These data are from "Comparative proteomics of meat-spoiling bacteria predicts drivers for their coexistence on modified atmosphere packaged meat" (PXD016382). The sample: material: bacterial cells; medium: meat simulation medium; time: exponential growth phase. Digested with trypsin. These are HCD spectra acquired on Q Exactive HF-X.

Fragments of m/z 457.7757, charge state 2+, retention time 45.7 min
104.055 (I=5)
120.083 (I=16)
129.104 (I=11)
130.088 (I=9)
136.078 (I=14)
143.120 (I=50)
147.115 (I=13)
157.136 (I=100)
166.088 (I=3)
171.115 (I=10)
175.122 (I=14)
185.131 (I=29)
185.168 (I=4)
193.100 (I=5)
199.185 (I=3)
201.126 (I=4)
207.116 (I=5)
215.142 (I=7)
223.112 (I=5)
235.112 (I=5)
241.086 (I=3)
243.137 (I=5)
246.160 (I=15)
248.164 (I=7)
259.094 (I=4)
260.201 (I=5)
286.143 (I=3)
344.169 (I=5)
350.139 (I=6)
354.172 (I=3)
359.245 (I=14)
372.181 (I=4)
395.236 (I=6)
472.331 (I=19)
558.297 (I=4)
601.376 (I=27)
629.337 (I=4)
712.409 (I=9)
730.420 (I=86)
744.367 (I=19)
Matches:
- AIEELLAR, probability 0.99
Molecular formula: C40H71N11O13 | Calculated mass: 913.5233 Da | Matched intensity: 61% | Bond coverage: 6 of 7 | Cleavage: one end was not made by the enzyme
Annotation:
a2: 157.136
y1: 175.122
b2: 185.131
internal-IE-CO: 215.142
internal-EE-H2O: 241.086
internal-IE: 243.137
y2: 246.160
internal-EE: 259.094
internal-IEE-H2O: 354.172
y3: 359.245
internal-IEE: 372.181
y4: 472.331
y5: 601.376
y6-H2O: 712.409
y6: 730.420